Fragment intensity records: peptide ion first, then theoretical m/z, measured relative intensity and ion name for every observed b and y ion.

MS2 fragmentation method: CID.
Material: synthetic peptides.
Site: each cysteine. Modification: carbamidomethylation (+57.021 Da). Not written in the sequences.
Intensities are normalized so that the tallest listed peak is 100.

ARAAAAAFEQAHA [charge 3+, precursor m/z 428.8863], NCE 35
m/z = 351.664; i = 100; ann = y6++
m/z = 365.703; i = 46; ann = b8++
m/z = 555.252; i = 44; ann = y5
m/z = 583.331; i = 44; ann = b7
m/z = 512.294; i = 21; ann = b6
m/z = 702.321; i = 19; ann = y6
m/z = 292.169; i = 16; ann = b7++
m/z = 387.182; i = 16; ann = y7++
m/z = 494.254; i = 16; ann = b10++
m/z = 278.130; i = 14; ann = y5++
m/z = 298.151; i = 11; ann = y3
m/z = 730.399; i = 9; ann = b8
m/z = 529.773; i = 8; ann = b11++
m/z = 227.114; i = 7; ann = y2
m/z = 441.257; i = 6; ann = b5
m/z = 598.302; i = 6; ann = b12++
m/z = 422.701; i = 5; ann = y8++
m/z = 256.651; i = 4; ann = b6++
m/z = 299.183; i = 4; ann = b3
m/z = 370.220; i = 3; ann = b4
m/z = 213.608; i = 2; ann = y4++
m/z = 458.220; i = 2; ann = y9++
m/z = 228.146; i = 1; ann = b2
m/z = 773.358; i = 1; ann = y7
m/z = 859.442; i = 1; ann = b9

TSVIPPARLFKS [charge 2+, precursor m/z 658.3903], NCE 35
m/z = 915.541; i = 100; ann = y8
m/z = 458.274; i = 33; ann = y8++
m/z = 288.155; i = 18; ann = b3
m/z = 605.869; i = 14; ann = b11++
m/z = 401.239; i = 10; ann = b4
m/z = 514.816; i = 9; ann = y9++
m/z = 818.488; i = 6; ann = y7
m/z = 1082.636; i = 6; ann = b10
m/z = 564.350; i = 4; ann = y10++
m/z = 1028.625; i = 4; ann = y9
m/z = 234.145; i = 3; ann = y2
m/z = 409.748; i = 2; ann = y7++
m/z = 935.567; i = 2; ann = b9
m/z = 498.292; i = 1; ann = b5
m/z = 607.866; i = 1; ann = y11++
m/z = 650.398; i = 1; ann = y5
m/z = 822.483; i = 1; ann = b8

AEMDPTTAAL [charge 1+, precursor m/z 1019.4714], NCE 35
m/z = 888.377; i = 100; ann = b9
m/z = 817.340; i = 96; ann = b8
m/z = 573.324; i = 18; ann = y6
m/z = 746.303; i = 15; ann = b7
m/z = 688.351; i = 10; ann = y7
m/z = 645.255; i = 7; ann = b6
m/z = 819.392; i = 3; ann = y8
m/z = 544.207; i = 2; ann = b5
m/z = 476.271; i = 1; ann = y5

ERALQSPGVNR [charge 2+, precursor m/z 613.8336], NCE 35
m/z = 549.312; i = 100; ann = y10++
m/z = 941.516; i = 21; ann = y9
m/z = 542.305; i = 20; ann = y5
m/z = 629.337; i = 18; ann = y6
m/z = 598.331; i = 11; ann = b5
m/z = 685.363; i = 10; ann = b6
m/z = 757.395; i = 10; ann = y7
m/z = 1052.548; i = 10; ann = b10
m/z = 870.479; i = 8; ann = y8
m/z = 938.505; i = 8; ann = b9
m/z = 286.151; i = 4; ann = b2
m/z = 839.437; i = 4; ann = b8
m/z = 470.272; i = 3; ann = b4
m/z = 289.162; i = 2; ann = y2
m/z = 357.188; i = 2; ann = b3
m/z = 435.743; i = 2; ann = y8++
m/z = 445.252; i = 2; ann = y4
m/z = 526.778; i = 2; ann = b10++
m/z = 175.119; i = 1; ann = y1

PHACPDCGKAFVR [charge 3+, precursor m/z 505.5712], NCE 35
m/z = 476.737; i = 100; ann = y8++
m/z = 640.797; i = 92; ann = y11++
m/z = 419.224; i = 45; ann = y7++
m/z = 235.119; i = 22; ann = b2
m/z = 605.279; i = 21; ann = y10++
m/z = 525.263; i = 19; ann = y9++
m/z = 678.266; i = 13; ann = b6
m/z = 709.327; i = 10; ann = y12++
m/z = 492.293; i = 9; ann = y4
m/z = 1049.520; i = 5; ann = y9
m/z = 421.256; i = 3; ann = y3
m/z = 466.187; i = 3; ann = b4
m/z = 306.156; i = 2; ann = b3
m/z = 339.637; i = 2; ann = b6++
m/z = 670.797; i = 2; ann = b12++
m/z = 677.409; i = 2; ann = y6
m/z = 837.440; i = 2; ann = y7
m/z = 895.319; i = 2; ann = b8
m/z = 175.119; i = 1; ann = y1
m/z = 547.729; i = 1; ann = b10++
m/z = 620.388; i = 1; ann = y5
m/z = 621.263; i = 1; ann = b11++
m/z = 838.297; i = 1; ann = b7

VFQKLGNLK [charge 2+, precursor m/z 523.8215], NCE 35
m/z = 474.287; i = 100; ann = y8++
m/z = 800.499; i = 70; ann = y7
m/z = 672.440; i = 65; ann = y6
m/z = 544.345; i = 61; ann = y5
m/z = 431.261; i = 40; ann = y4
m/z = 673.403; i = 24; ann = b6
m/z = 247.144; i = 22; ann = b2
m/z = 616.382; i = 20; ann = b5
m/z = 375.203; i = 17; ann = b3
m/z = 400.753; i = 17; ann = y7++
m/z = 503.298; i = 14; ann = b4
m/z = 900.530; i = 14; ann = b8
m/z = 787.446; i = 8; ann = b7
m/z = 260.197; i = 6; ann = y2
m/z = 374.240; i = 6; ann = y3
m/z = 947.567; i = 6; ann = y8
m/z = 450.769; i = 3; ann = b8++

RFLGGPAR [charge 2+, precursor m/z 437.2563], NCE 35
m/z = 699.394; i = 100; ann = b7
m/z = 717.404; i = 92; ann = y7
m/z = 531.304; i = 63; ann = b5
m/z = 175.119; i = 57; ann = y1
m/z = 570.336; i = 53; ann = y6
m/z = 457.252; i = 25; ann = y5
m/z = 417.261; i = 20; ann = b3
m/z = 474.282; i = 13; ann = b4
m/z = 400.230; i = 9; ann = y4
m/z = 304.177; i = 6; ann = b2
m/z = 343.209; i = 6; ann = y3
m/z = 628.357; i = 5; ann = b6
m/z = 314.682; i = 4; ann = b6++
m/z = 229.130; i = 2; ann = y5++
m/z = 246.156; i = 2; ann = y2
m/z = 350.200; i = 2; ann = b7++

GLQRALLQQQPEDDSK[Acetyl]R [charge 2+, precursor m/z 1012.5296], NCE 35
m/z = 1477.776; i = 100; ann = b13
m/z = 1592.803; i = 74; ann = b14
m/z = 547.283; i = 72; ann = y4
m/z = 432.257; i = 62; ann = y3
m/z = 888.406; i = 36; ann = y7
m/z = 1136.653; i = 33; ann = b10
m/z = 752.478; i = 18; ann = b7
m/z = 662.310; i = 17; ann = y5
m/z = 1362.749; i = 14; ann = b12
m/z = 1569.787; i = 12; ann = y13
m/z = 1849.940; i = 12; ann = b16
m/z = 1272.582; i = 11; ann = y10
m/z = 880.536; i = 10; ann = b8
m/z = 1385.666; i = 10; ann = y11
m/z = 455.272; i = 7; ann = b4
m/z = 984.019; i = 7; ann = y16++
m/z = 508.736; i = 6; ann = y8++
m/z = 617.357; i = 4; ann = b11++
m/z = 639.394; i = 4; ann = b6
m/z = 863.448; i = 4; ann = y14++
m/z = 927.477; i = 4; ann = y15++
m/z = 1144.523; i = 4; ann = y9
m/z = 1498.750; i = 4; ann = y12
m/z = 1679.835; i = 4; ann = b15
m/z = 526.310; i = 3; ann = b5
m/z = 749.878; i = 3; ann = y12++
m/z = 299.171; i = 2; ann = b3
m/z = 440.772; i = 1; ann = b8++
m/z = 636.794; i = 1; ann = y10++